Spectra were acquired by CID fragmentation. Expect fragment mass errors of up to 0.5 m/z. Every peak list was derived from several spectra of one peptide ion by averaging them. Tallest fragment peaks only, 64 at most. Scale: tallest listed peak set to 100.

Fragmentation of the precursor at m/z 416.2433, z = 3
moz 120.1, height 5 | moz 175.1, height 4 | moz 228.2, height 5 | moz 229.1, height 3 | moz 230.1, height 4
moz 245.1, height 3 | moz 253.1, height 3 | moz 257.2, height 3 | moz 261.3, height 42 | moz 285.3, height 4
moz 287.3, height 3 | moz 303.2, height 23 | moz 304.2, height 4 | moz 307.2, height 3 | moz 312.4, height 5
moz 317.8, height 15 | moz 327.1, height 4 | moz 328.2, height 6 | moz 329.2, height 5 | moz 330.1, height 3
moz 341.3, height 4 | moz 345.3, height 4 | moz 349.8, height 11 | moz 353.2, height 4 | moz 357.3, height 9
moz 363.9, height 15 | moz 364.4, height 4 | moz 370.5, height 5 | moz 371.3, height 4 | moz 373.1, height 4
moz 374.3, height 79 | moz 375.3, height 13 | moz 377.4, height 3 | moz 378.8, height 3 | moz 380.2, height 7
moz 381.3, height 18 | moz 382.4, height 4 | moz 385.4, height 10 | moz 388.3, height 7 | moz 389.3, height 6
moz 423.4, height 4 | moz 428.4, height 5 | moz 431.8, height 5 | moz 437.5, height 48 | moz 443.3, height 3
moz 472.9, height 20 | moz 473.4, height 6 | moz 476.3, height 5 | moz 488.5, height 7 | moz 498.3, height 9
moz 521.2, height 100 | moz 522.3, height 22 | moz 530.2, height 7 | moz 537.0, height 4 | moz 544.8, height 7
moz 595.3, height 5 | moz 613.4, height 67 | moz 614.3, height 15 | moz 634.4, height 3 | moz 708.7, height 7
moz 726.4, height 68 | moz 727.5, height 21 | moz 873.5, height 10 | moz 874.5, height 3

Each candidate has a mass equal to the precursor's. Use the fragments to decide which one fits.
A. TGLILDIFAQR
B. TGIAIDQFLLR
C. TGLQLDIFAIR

Candidate A: TGLILDIFAQR. b and y ions matched to peaks: 15 for A, 3 for B and 3 for C.

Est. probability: 0.99
Peak annotations:
120.1	Imm-F
175.1	y1
261.3	y4 2+
303.2	y2
307.2	b6 2+
317.8	y5 2+
357.3	a4
363.9	b7 2+
374.3	y3
385.4	b4
431.8	y7 2+
437.5	b8 2+
472.9	b9 2+
498.3	b5
521.2	y4
522.3	y4 M+1
544.8	y9 2+
613.4	b6
614.3	b6 M+1
634.4	y5
726.4	b7
727.5	b7 M+1
873.5	b8
874.5	b8 M+1